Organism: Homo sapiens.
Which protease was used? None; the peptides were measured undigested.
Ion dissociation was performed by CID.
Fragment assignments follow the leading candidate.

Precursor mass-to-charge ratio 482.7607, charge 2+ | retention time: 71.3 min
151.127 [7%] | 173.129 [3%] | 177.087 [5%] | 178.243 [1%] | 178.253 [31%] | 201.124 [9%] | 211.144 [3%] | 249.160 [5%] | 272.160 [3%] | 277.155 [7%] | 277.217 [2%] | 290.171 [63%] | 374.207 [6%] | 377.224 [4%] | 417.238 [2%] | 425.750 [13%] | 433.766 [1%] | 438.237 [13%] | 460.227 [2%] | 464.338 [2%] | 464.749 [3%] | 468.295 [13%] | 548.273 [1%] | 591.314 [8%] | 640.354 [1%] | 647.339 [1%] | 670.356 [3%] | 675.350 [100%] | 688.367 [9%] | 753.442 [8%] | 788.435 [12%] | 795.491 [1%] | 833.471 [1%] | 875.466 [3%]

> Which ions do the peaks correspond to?
* 177.087 = y2 +SA
* 290.171 = y3 +L
* 591.314 = y6 +PGF
* 688.367 = y7 +P
* 277.155 = b2 +YL
* 374.207 = b3 +P
* 675.350 = b6 +PGF
* 788.435 = b7 +L
* 875.466 = b8 +S
* 272.160 = y3-H2O
* 670.356 = y7-H2O
* 249.160 = a2
* 173.129 = int LS-CO
* 201.124 = int LS
* 211.144 = int LP

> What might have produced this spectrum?
YLPPGFLSA - near certain